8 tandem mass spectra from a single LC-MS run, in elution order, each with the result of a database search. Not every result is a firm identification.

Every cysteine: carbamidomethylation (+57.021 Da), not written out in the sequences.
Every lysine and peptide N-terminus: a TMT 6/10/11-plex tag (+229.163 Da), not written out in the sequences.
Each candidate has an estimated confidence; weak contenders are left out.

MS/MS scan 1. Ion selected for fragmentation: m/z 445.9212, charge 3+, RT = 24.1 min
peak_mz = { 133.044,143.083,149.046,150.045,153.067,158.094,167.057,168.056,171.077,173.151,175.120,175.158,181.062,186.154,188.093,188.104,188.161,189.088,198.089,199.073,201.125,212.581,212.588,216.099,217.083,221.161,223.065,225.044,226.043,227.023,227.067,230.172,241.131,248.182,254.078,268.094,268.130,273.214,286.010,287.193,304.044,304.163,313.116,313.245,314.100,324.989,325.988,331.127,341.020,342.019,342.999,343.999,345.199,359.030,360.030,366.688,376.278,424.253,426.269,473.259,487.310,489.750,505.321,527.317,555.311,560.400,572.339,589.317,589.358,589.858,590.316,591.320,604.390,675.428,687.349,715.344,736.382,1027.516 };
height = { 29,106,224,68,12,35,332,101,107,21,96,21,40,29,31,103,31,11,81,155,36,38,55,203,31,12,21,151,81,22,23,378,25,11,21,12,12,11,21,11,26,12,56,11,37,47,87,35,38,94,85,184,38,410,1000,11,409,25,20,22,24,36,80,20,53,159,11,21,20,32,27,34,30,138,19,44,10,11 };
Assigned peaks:
376.28 y1
505.32 y2
604.39 y3
287.19 b1
572.34 b3
366.69 b4++
487.31 y2-H2O
426.27 b2-NH3
555.31 b3-NH3
715.34 b4-NH3
133.04 immonium C(cam)
230.17 whole tag
Plausible peptides:
  GRECVEK	0.90
Modifications: only the fixed ones
Molecular formula: C50[13C]8H100N14[15N]2O17S
Theoretical neutral mass: 1334.7382 Da
Precursor mass error: +2.7 ppm
Protein: Epidermal growth factor receptor (Egfr, Q01279)
Neutral mass: 1334.742 Da
Order taken from the database: R2-E3

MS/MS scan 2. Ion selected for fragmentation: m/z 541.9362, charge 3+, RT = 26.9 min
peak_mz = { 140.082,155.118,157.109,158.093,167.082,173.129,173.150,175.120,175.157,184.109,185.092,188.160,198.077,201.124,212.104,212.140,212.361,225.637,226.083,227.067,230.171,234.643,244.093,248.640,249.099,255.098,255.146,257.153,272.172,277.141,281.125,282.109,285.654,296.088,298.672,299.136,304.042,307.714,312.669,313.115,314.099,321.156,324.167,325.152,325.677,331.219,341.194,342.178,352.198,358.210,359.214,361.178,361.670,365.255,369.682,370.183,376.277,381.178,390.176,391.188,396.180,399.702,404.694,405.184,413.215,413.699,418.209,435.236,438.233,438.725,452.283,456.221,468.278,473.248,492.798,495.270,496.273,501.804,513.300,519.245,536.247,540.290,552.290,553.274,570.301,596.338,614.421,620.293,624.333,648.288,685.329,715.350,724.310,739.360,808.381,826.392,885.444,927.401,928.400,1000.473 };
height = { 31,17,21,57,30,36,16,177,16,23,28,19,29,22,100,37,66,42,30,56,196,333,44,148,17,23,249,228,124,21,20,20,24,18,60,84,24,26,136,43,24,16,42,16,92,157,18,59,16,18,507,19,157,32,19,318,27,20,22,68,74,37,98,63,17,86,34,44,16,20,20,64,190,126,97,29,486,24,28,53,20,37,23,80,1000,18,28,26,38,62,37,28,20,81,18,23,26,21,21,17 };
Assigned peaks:
175.12 y1
272.17 y2
473.25 y4
570.30 y5
285.65 y5++
685.33 y6
885.44 y8
1000.47 y9
359.21 b1
496.27 b2
248.64 b2++
624.33 b3
312.67 b3++
739.36 b4
370.18 b4++
826.39 b5
413.70 b5++
157.11 y1-H2O
158.09 y1-NH3
255.15 y2-NH3
341.19 y3-H2O
342.18 y3-NH3
456.22 y4-NH3
552.29 y5-H2O
553.27 y5-NH3
277.14 y5-NH3++
361.18 b4-H2O++
361.67 b4-NH3++
808.38 b5-H2O
404.69 b5-H2O++
405.18 b5-NH3++
519.25 b7-NH3++
331.22 a1
468.28 a2
596.34 a3
167.08 int(SP-H2O)
173.13 int(SL-CO)
184.11 int(PN-CO)
185.09 int(SP)
201.12 int(SL)
212.10 int(PN)
244.09 int(QD)
281.13 int(PNS-H2O)
299.14 int(PNS)
230.17 whole tag
Plausible peptides:
  EHQDSLDPNSPR	0.99
Modifications: only the fixed ones
Molecular formula: C64[13C]4H107N20[15N]O25
Theoretical neutral mass: 1622.7852 Da
Precursor mass error: +1.0 ppm
Protein: Cytochrome P450 2F2 (Cyp2f2, P33267)
Neutral mass: 1622.787 Da
Order taken from the database: N9-S10

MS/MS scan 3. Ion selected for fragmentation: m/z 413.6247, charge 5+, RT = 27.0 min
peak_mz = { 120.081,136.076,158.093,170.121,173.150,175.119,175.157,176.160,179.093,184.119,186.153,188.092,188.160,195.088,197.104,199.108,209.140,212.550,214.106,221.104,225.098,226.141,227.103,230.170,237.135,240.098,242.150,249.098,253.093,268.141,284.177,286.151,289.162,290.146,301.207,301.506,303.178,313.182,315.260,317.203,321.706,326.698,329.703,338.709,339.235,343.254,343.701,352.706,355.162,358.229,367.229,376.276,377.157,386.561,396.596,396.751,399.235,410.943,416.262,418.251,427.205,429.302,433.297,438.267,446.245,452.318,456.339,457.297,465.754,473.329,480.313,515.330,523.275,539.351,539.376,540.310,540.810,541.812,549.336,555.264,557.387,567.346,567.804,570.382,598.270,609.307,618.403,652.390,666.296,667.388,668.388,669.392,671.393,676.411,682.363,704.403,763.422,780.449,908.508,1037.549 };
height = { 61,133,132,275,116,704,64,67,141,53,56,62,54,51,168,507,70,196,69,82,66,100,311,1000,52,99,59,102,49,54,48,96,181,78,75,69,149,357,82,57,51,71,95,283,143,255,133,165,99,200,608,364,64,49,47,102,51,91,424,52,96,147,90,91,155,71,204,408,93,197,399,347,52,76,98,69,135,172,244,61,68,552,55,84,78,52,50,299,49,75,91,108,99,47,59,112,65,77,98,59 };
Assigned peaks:
175.12 y1
303.18 y2
416.26 y3
515.33 y4
652.39 y5
326.70 y5++
780.45 y6
908.51 y7
1037.55 y8
567.80 y9++
367.23 b1
184.12 b1++
480.31 b2
567.35 b3
284.18 b3++
704.40 b4
352.71 b4++
465.75 b6++
158.09 y1-NH3
286.15 y2-NH3
399.24 y3-NH3
763.42 y6-NH3
446.25 y7-NH3++
549.34 b3-H2O
343.70 b4-H2O++
339.24 a1
452.32 a2
539.35 a3
676.41 a4
355.16 int(PEQ)
230.17 whole tag
Plausible peptides:
  HLSHPEPEQQHVIQR	0.99
Modifications: only the fixed ones
Molecular formula: C87[13C]4H143N28[15N]O26
Theoretical neutral mass: 2063.0864 Da
Precursor mass error: +0.4 ppm
Protein: Apoptotic chromatin condensation inducer in the nucleus (Acin1, Q9JIX8)
Neutral mass: 2063.087 Da
Order taken from the database: P5-E6

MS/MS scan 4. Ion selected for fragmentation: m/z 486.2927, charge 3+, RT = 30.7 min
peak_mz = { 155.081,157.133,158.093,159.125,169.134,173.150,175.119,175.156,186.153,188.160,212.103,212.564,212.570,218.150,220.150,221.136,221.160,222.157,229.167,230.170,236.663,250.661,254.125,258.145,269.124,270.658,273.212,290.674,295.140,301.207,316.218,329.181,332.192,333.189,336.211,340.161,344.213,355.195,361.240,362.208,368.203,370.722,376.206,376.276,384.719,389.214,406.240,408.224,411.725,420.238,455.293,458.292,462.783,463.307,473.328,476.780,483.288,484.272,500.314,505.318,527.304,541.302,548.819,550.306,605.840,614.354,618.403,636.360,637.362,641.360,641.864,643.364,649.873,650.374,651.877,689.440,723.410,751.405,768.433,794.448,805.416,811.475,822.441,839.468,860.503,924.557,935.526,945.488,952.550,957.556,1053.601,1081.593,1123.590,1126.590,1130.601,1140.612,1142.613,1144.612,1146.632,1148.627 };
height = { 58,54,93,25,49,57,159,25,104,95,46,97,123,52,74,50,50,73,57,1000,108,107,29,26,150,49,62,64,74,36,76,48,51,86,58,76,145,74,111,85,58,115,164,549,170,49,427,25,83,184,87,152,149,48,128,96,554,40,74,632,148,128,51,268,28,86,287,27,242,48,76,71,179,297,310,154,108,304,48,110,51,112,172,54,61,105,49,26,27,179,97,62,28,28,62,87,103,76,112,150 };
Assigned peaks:
376.28 y1
505.32 y2
618.40 y3
689.44 y4
860.50 y6
957.56 y7
344.21 b1
500.31 b2
250.66 b2++
768.43 b5
384.72 b5++
839.47 b6
420.24 b6++
952.55 b7
476.78 b7++
1081.59 b8
541.30 b8++
548.82 y8-NH3++
483.29 b2-NH3
290.67 b3-NH3++
637.36 b4-NH3
751.41 b5-NH3
376.21 b5-NH3++
822.44 b6-NH3
411.73 b6-NH3++
935.53 b7-NH3
316.22 a1
811.48 a6
924.56 a7
1053.60 a8
269.12 int(PGN)
340.16 int(PGNA)
230.17 whole tag
Plausible peptides:
  NRPGNALEK	0.99
Modifications: only the fixed ones
Molecular formula: C57[13C]8H111N17[15N]2O18
Theoretical neutral mass: 1455.8564 Da
Precursor mass error: -0.1 ppm
Protein: Cytochrome b-c1 complex subunit 1, mitochondrial (Uqcrc1, Q9CZ13)
Neutral mass: 1455.856 Da
Order taken from the database: G4-N5

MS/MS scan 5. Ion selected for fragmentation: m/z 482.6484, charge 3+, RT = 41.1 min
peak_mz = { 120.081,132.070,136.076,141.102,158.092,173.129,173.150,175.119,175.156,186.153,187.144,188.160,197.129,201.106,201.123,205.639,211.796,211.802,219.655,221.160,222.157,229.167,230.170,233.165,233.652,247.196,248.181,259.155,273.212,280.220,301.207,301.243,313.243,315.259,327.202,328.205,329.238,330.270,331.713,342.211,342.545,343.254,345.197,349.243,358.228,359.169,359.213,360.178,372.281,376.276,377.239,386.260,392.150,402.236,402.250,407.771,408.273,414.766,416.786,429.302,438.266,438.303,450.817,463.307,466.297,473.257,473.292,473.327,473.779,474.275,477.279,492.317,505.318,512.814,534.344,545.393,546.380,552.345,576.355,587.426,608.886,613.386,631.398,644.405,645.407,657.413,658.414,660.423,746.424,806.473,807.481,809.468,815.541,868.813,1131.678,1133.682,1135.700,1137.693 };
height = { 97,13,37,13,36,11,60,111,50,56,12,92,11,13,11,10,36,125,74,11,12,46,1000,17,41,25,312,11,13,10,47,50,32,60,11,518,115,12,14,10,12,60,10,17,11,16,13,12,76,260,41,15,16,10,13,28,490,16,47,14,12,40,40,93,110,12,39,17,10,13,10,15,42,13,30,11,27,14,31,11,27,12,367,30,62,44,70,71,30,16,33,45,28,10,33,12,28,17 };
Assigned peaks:
376.28 y1
463.31 y2
534.34 y3
631.40 y4
746.42 y5
552.35 y6++
343.25 b1
815.54 b3
408.27 b3++
492.32 b5++
613.39 y4-H2O
315.26 a1
230.17 whole tag
Plausible peptides:
  IKDPASK	0.99
Modifications: only the fixed ones
Molecular formula: C57[13C]12H119N12[15N]3O17
Theoretical neutral mass: 1444.9222 Da
Precursor mass error: +0.8 ppm
Protein: Lysosomal alpha-glucosidase (Gaa, P70699)
Neutral mass: 1444.923 Da
Order taken from the database: none

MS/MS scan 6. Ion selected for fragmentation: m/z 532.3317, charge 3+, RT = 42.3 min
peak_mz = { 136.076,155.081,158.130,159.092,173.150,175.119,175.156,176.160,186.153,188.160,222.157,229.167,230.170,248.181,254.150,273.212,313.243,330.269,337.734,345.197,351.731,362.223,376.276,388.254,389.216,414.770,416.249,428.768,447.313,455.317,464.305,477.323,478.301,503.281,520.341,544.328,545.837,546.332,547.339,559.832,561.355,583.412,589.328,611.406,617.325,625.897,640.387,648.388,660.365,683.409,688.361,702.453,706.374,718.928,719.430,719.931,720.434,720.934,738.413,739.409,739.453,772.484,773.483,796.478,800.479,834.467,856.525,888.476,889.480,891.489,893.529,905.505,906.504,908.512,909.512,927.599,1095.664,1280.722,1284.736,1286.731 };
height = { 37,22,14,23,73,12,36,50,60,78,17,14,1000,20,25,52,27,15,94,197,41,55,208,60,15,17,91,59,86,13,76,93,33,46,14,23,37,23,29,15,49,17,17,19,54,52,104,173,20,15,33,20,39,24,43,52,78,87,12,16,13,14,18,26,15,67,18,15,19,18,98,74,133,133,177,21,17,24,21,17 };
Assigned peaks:
376.28 y1
893.53 y5
625.90 y6++
345.20 b1
702.45 b2
351.73 b2++
546.33 b5++
230.17 whole tag
Plausible peptides:
  DKFELQK	0.60
  another sequence or form	0.40
Neutral mass: 1593.973 Da

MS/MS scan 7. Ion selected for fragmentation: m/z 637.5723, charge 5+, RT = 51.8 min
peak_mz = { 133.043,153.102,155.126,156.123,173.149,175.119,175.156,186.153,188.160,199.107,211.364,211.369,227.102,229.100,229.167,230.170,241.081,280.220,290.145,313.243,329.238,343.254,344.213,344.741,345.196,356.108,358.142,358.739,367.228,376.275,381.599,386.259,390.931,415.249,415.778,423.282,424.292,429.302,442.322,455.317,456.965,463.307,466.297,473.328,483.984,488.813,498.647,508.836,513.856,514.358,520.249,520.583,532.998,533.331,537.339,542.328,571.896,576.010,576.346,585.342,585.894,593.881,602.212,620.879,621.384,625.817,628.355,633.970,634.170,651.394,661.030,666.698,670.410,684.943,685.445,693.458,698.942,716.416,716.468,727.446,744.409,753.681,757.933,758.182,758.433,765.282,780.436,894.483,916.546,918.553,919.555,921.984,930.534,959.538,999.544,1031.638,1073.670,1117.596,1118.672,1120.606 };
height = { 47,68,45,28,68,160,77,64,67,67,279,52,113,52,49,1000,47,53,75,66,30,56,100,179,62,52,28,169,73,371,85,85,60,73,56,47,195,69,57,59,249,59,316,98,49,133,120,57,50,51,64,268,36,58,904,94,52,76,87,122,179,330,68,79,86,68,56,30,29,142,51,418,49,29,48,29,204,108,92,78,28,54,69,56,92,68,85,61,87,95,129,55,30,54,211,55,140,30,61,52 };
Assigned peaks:
376.28 y1
424.29 y3++
488.81 y4++
1073.67 y5
537.34 y5++
593.88 y6++
651.39 y7++
780.44 y9++
894.48 y11++
716.47 b2
358.74 b2++
585.89 b4++
390.93 b4+++
423.28 b5+++
698.94 b6++
466.30 b6+++
498.65 b7+++
542.33 b8+++
585.34 b9+++
628.36 b10+++
999.54 b11++
666.70 b11+++
415.78 y3-NH3++
633.97 parent-H2O^5
634.17 parent-NH3^5
199.11 int(EP-CO)
227.10 int(EP)
229.10 int(PM)
358.14 int(EPM)
455.32 int(PK)
602.21 int(PMEED)
230.17 whole tag
Plausible peptides:
  KEPKPEPMEEDLPENKK	0.99
Modifications: only the fixed ones
Molecular formula: C128[13C]20H244N27[15N]5O41S
Theoretical neutral mass: 3182.8235 Da
Precursor mass error: +0.5 ppm
Protein: Stress-induced-phosphoprotein 1 (Stip1, Q60864)
Neutral mass: 3182.825 Da
Order taken from the database: K1-E2, P3-K4, N15-K16

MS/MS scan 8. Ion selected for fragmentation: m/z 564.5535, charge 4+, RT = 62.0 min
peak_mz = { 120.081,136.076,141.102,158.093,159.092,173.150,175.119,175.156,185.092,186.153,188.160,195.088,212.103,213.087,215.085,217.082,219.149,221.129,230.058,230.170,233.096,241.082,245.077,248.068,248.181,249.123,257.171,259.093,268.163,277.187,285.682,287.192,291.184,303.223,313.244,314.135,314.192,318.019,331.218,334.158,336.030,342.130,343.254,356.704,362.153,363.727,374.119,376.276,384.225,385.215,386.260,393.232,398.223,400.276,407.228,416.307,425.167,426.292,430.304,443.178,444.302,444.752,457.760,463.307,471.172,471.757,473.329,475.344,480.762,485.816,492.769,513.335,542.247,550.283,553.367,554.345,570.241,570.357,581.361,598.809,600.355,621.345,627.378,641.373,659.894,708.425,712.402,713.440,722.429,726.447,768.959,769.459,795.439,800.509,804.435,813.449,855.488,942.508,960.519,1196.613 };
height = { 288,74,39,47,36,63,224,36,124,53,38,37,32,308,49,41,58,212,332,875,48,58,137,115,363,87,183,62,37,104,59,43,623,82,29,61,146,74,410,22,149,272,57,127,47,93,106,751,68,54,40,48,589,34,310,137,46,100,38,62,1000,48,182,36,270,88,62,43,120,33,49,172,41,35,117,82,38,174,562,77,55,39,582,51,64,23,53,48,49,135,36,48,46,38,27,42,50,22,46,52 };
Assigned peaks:
376.28 y1
513.34 y2
257.17 y2++
570.36 y3
285.68 y3++
627.38 y4
314.19 y4++
726.45 y5
363.73 y5++
855.49 y6
492.77 y7++
550.28 y8++
1196.61 y9
598.81 y9++
331.22 b1
444.30 b2
581.36 b3
291.18 b3++
712.40 b4
356.70 b4++
813.45 b5
407.23 b5++
960.52 b6
480.76 b6++
426.29 b2-H2O
795.44 b5-H2O
398.22 b5-H2O++
942.51 b6-H2O
471.76 b6-H2O++
303.22 a1
416.31 a2
553.37 a3
185.09 int(PD-CO)
195.09 int(GH)
213.09 int(PD)
215.09 int(MT-H2O)
217.08 int(DE-CO)
221.13 int(TF-CO)
233.10 int(MT)
241.08 int(EE-H2O)
245.08 int(DE)
249.12 int(TF)
259.09 int(EE)
342.13 int(PDE)
374.12 int(DEE)
471.17 int(PDEE)
570.24 int(PDEEV)
120.08 immonium F
230.17 whole tag
Plausible peptides:
  TIHMTFVPDEEVGGHK	0.99
Modifications: only the fixed ones
Molecular formula: C95[13C]8H161N23[15N]2O29S
Theoretical neutral mass: 2254.1822 Da
Precursor mass error: +1.2 ppm
Protein: Aminoacylase-1 (Acy1, Q99JW2)
Neutral mass: 2254.185 Da
Order taken from the database: none

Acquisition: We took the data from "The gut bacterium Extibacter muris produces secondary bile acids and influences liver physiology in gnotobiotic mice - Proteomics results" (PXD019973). The sample comes from Mus musculus. The sample: material: liver. Digest: trypsin. Spectra were acquired on Q Exactive HF.